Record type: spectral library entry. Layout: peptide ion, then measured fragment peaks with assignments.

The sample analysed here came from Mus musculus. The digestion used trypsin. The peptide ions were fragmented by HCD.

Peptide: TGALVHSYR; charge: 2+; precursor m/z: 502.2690
(110.071 631) [immonium H] (110.080 59) (116.071 96) (119.082 48) (120.081 120)
(126.055 85) (129.066 44) [GA internal] (129.102 197) (130.065 128) (130.086 159)
(131.081 50) [a2] (136.076 97) [immonium Y] (141.102 83) (147.066 58) (147.112 194)
(149.045 372) (159.079 212) [b2] (159.090 233) (167.056 328) (173.128 45)
(175.119 167) [y1] (185.092 58) (185.165 52) (187.088 49) (199.106 43)
(200.085 149) (212.102 51) [b3-H2O] (221.084 90) (223.156 57) (228.080 83)
(230.113 358) [b3] (239.095 85) (242.149 60) [GAL internal] (243.112 62) (251.150 56)
(260.197 55) (281.051 354) (281.640 251) [y4++] (299.062 999) (315.204 48)
(326.969 59) (331.176 144) [y5++] (338.183 55) [y2] (341.145 51) (343.202 61)
(344.977 232) (359.027 161) (365.138 462) (389.676 57) (415.036 409)
(423.237 43) [y7++] (425.214 352) [y3] (450.230 44) (451.745 104) [y8++] (478.220 181)
(504.242 88) (545.244 55) [y4-NH3] (557.786 68) (562.273 812) [y4] (661.340 488) [y5]
(774.424 193) [y6] (845.459 107) [y7] (902.483 144) [y8] (1003.541 57)
Match probability: 99%